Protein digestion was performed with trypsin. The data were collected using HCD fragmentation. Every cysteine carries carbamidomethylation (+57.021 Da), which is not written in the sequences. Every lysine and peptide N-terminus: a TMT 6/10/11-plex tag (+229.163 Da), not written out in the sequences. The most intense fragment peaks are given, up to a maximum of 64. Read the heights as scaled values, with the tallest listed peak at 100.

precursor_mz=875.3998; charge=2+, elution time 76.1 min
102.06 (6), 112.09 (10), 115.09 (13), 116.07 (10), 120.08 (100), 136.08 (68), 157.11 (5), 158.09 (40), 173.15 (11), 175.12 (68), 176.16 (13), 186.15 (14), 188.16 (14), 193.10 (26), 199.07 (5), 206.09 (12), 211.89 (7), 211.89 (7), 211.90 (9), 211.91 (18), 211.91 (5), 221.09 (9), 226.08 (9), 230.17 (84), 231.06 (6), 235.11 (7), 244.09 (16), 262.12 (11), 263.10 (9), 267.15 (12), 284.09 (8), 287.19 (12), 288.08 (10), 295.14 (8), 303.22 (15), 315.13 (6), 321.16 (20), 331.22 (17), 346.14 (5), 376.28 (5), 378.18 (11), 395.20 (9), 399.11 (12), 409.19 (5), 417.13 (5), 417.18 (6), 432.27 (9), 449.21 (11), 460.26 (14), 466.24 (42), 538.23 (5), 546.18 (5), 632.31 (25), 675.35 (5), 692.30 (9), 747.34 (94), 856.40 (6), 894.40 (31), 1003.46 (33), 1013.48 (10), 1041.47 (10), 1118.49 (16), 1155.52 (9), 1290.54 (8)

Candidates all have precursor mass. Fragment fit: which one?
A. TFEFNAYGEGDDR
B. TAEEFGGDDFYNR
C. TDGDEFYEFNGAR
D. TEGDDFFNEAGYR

Selected: D, TEGDDFFNEAGYR.

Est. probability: 0.99
Labelled peaks: {"imm E": 102.06, "imm R-NH3": 112.09, "imm F": 120.08, "imm Y": 136.08, "y1-H2O": 157.11, "y1-NH3": 158.09, "y1": 175.12, "internal GY-CO": 193.10, "internal GY": 221.09, "internal NE-H2O": 226.08, "intact tag": 230.17, "internal DD": 231.06, "internal DF-CO": 235.11, "internal NE": 244.09, "internal FN": 262.12, "internal DF": 263.10, "internal FF-CO": 267.15, "internal GDD": 288.08, "internal FF": 295.14, "a1": 303.22, "internal NEA": 315.13, "y2-NH3": 321.16, "b1": 331.22, "y3-NH3": 378.18, "y3": 395.20, "internal FFN": 409.19, "internal EGDD": 417.13, "a2": 432.27, "y4-NH3": 449.21, "b2": 460.26, "y4": 466.24, "internal FFNE": 538.23, "b4": 632.31, "y6-NH3": 692.30, "b5": 747.34, "y7": 856.40, "b6": 894.40, "y8": 1003.46, "a7": 1013.48, "b7": 1041.47, "y9": 1118.49, "b8": 1155.52, "y11": 1290.54}